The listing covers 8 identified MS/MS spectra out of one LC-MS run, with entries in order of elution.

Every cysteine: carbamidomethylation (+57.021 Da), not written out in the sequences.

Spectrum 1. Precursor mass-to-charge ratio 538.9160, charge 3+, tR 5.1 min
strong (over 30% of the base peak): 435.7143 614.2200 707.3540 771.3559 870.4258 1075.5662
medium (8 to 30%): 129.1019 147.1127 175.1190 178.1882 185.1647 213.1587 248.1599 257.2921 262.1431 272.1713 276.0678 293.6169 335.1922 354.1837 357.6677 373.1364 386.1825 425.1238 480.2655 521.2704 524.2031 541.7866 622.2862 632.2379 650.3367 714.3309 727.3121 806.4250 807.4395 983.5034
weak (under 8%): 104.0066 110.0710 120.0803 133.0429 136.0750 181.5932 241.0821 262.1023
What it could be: {"QEDCVIVGSM(ox)AHPR": "firm"}
Identified fragments: 175.1190 y1+ | 272.1713 y2+ | 480.2655 y4+ | 714.3309 y6+ | 357.6677 y6++ | 771.3559 y7+ | 386.1825 y7++ | 870.4258 y8+ | 435.7143 y8++ | 983.5034 y9+ | 541.7866 y10++ | 373.1364 b3+ | 632.2379 b5+ | 650.3367 y6-CH4SO+ | 707.3540 y7-CH4SO+ | 354.1837 y7-CH4SO++ | 806.4250 y8-CH4SO+ | 241.0821 b2-NH3+ | 614.2200 b5-H2O+ | 727.3121 b6-H2O+ | 185.1647 int. VI-CO | 213.1587 int. VI | 110.0710 imm(H) | 133.0429 imm(C(cam))

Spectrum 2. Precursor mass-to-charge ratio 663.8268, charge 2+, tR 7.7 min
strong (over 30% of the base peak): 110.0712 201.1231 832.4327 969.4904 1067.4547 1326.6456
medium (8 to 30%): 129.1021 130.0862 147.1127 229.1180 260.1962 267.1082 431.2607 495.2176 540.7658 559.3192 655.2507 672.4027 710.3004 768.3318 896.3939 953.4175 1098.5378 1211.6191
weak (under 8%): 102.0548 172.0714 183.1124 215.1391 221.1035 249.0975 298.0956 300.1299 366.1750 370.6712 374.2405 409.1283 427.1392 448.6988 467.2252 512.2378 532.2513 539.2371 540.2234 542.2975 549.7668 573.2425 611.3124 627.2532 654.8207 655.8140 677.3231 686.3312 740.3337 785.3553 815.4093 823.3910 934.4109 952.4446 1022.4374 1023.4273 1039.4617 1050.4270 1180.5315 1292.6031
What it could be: {"DLEHCLQGNIK": "firm"}
Identified fragments: 147.1127 y1+ | 260.1962 y2+ | 374.2405 y3+ | 431.2607 y4+ | 559.3192 y5+ | 672.4027 y6+ | 832.4327 y7+ | 969.4904 y8+ | 1098.5378 y9+ | 549.7668 y9++ | 1211.6191 y10+ | 229.1180 b2+ | 495.2176 b4+ | 655.2507 b5+ | 768.3318 b6+ | 896.3939 b7+ | 448.6988 b7++ | 953.4175 b8+ | 1067.4547 b9+ | 1180.5315 b10+ | 129.1021 y1-H2O+ | 130.0862 y1-NH3+ | 542.2975 y5-NH3+ | 815.4093 y7-NH3+ | 540.7658 y9-H2O++ | 1050.4270 b9-NH3+ | 201.1231 a2+ | 467.2252 a4+ | 627.2532 a5+ | 740.3337 a6+ | 1039.4617 a9+ | 654.8207 precursor-H2O++ | 1326.6456 precursor+ | 172.0714 int. GN | 249.0975 int. EH-H2O | 267.1082 int. EH | 298.0956 int. HC | 300.1299 int. QGN | 409.1283 int. EHC-H2O | 427.1392 int. EHC | 539.2371 int. HCLQ | 540.2234 int. LEHC | 102.0548 imm(E) | 110.0712 imm(H)

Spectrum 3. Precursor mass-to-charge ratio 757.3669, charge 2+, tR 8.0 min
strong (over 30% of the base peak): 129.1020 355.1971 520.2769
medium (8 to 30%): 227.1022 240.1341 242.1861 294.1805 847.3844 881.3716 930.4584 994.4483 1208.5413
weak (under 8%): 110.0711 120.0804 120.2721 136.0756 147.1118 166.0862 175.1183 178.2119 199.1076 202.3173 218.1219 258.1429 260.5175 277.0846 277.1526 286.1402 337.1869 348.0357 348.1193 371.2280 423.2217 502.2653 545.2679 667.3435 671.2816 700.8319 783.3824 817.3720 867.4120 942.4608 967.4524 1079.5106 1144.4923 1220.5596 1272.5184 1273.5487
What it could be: {"IKEEM(ox)EAFPEKF": "firm"}
Identified fragments: 166.0862 y1+ | 294.1805 y2+ | 423.2217 y3+ | 520.2769 y4+ | 667.3435 y5+ | 867.4120 y7+ | 700.8319 y11++ | 242.1861 b2+ | 371.2280 b3+ | 847.3844 b7+ | 994.4483 b8+ | 1220.5596 b10+ | 277.1526 y2-NH3+ | 502.2653 y4-H2O+ | 1208.5413 y10-CH4SO+ | 783.3824 b7-CH4SO+ | 930.4584 b8-CH4SO+ | 337.1869 int. PEK-H2O | 348.1193 int. M(ox)EA | 355.1971 int. PEK | 120.0804 imm(F)

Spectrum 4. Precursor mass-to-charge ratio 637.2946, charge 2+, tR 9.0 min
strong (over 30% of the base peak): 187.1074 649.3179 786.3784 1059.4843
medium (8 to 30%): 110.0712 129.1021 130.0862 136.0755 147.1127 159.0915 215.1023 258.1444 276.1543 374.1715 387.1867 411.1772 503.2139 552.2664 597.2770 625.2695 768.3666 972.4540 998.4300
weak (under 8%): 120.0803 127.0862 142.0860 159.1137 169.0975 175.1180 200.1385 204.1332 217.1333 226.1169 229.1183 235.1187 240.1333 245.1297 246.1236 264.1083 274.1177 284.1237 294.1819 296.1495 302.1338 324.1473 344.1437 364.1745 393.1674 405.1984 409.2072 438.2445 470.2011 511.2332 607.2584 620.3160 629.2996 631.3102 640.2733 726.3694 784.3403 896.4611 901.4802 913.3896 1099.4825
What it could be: {"DVSWHPFEEK": "firm"}
Identified fragments: 147.1127 y1+ | 276.1543 y2+ | 405.1984 y3+ | 552.2664 y4+ | 649.3179 y5+ | 786.3784 y6+ | 972.4540 y7+ | 1059.4843 y8+ | 215.1023 b2+ | 302.1338 b3+ | 625.2695 b5+ | 998.4300 b8+ | 129.1021 y1-H2O+ | 130.0862 y1-NH3+ | 258.1444 y2-H2O+ | 387.1867 y3-H2O+ | 631.3102 y5-H2O+ | 768.3666 y6-H2O+ | 284.1237 b3-H2O+ | 470.2011 b4-H2O+ | 607.2584 b5-H2O+ | 187.1074 a2+ | 597.2770 a5+ | 217.1333 int. PF-CO | 235.1187 int. HP | 245.1297 int. PF | 246.1236 int. SW-CO | 274.1177 int. SW | 296.1495 int. WH-CO | 324.1473 int. WH | 374.1715 int. PFE | 393.1674 int. SWH-H2O | 411.1772 int. SWH | 503.2139 int. PFEE | 110.0712 imm(H) | 120.0803 imm(F) | 159.0915 imm(W)

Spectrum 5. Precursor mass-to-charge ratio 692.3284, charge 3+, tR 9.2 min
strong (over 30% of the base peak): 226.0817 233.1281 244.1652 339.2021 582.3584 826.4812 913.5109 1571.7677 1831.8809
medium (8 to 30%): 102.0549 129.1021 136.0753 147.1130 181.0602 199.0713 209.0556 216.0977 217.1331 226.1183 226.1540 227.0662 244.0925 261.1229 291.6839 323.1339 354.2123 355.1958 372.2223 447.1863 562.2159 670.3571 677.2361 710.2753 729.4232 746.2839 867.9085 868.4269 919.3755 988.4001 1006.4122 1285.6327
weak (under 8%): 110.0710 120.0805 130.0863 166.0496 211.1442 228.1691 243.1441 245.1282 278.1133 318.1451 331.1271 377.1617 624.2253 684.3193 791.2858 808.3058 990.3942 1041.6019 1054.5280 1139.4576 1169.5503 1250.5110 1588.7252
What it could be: {"ENPYGEDDNKSPFPLQPK": "firm"}
Identified fragments: 147.1130 y1+ | 244.1652 y2+ | 372.2223 y3+ | 582.3584 y5+ | 291.6839 y5++ | 729.4232 y6+ | 826.4812 y7+ | 913.5109 y8+ | 1041.6019 y9+ | 1571.7677 y14+ | 867.9085 y15++ | 1831.8809 y16+ | 244.0925 b2+ | 129.1021 y1-H2O+ | 130.0863 y1-NH3+ | 226.1540 y2-H2O+ | 354.2123 y3-H2O+ | 355.1958 y3-NH3+ | 226.0817 b2-H2O+ | 227.0662 b2-NH3+ | 323.1339 b3-H2O+ | 102.0549 a1+ | 216.0977 a2+ | 211.1442 int. PL | 217.1331 int. PF-CO | 226.1183 int. QP | 233.1281 int. PY-CO | 243.1441 int. NK | 245.1282 int. PF | 261.1229 int. PY | 318.1451 int. PYG | 339.2021 int. PLQ | 447.1863 int. PYGE | 562.2159 int. PYGED | 677.2361 int. PYGEDD | 120.0805 imm(F) | 136.0753 imm(Y)

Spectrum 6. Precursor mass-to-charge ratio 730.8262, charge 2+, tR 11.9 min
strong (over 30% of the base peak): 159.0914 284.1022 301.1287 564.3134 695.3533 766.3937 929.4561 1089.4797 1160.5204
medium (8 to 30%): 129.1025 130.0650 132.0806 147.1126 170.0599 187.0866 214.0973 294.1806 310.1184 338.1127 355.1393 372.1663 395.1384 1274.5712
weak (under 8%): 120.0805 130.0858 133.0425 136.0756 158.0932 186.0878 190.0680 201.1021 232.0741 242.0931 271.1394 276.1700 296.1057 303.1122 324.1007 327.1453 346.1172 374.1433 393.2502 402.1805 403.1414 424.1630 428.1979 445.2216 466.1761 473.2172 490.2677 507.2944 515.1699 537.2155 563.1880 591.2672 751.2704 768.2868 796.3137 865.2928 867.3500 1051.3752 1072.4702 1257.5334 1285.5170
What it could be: {"WNACYAMGNVFK": "firm"}
Identified fragments: 147.1126 y1+ | 294.1806 y2+ | 393.2502 y3+ | 507.2944 y4+ | 564.3134 y5+ | 695.3533 y6+ | 766.3937 y7+ | 929.4561 y8+ | 1089.4797 y9+ | 1160.5204 y10+ | 1274.5712 y11+ | 301.1287 b2+ | 372.1663 b3+ | 129.1025 y1-H2O+ | 130.0858 y1-NH3+ | 276.1700 y2-H2O+ | 490.2677 y4-NH3+ | 1257.5334 y11-NH3+ | 284.1022 b2-NH3+ | 355.1393 b3-NH3+ | 515.1699 b4-NH3+ | 1051.3752 b9-NH3+ | 158.0932 int. NA-CO | 186.0878 int. NA | 232.0741 int. AC | 271.1394 int. GNV | 296.1057 int. CY-CO | 303.1122 int. MGN | 324.1007 int. CY | 346.1172 int. NAC | 395.1384 int. ACY | 402.1805 int. MGNV | 466.1761 int. ACYA | 120.0805 imm(F) | 133.0425 imm(C(cam)) | 136.0756 imm(Y) | 159.0914 imm(W)

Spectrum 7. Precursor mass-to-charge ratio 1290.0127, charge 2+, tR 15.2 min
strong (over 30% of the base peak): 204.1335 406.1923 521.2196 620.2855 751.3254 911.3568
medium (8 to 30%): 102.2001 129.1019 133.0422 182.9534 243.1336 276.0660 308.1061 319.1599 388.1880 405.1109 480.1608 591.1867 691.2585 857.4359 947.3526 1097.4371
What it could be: {"LESGDCFGVLDCEWCMVDSDGK": "good"}
Identified fragments: 204.1335 y2+ | 319.1599 y3+ | 406.1923 y4+ | 521.2196 y5+ | 620.2855 y6+ | 751.3254 y7+ | 911.3568 y8+ | 1097.4371 y9+ | 243.1336 b2+ | 129.1019 y1-H2O+ | 276.0660 int. DC | 308.1061 int. CF | 591.1867 int. DCEW | 133.0422 imm(C(cam))

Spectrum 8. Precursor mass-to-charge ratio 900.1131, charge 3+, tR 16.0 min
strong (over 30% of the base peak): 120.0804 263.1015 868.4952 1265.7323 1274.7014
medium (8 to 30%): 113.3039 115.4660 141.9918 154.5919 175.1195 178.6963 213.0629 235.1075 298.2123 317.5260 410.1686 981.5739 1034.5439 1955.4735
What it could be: {"FDFLQEVCQHEHFIPLCLPIR": "good"}
Identified fragments: 175.1195 y1+ | 868.4952 y7+ | 981.5739 y8+ | 1265.7323 y10+ | 263.1015 b2+ | 410.1686 b3+ | 235.1075 a2+ | 120.0804 imm(F)

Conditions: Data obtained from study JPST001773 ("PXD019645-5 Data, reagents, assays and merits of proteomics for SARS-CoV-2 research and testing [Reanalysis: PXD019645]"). Deep-scale proteomes of cell line models used in SARS-CoV-2 research (Calu-3, Caco-2, ACE2-transfected A549, Vero E6) and proteome changes upon viral infection of Vero E6 cells, reanalysed here. Digestion protease: trypsin. Tandem mass spectra were obtained on Orbitrap Fusion Lumos.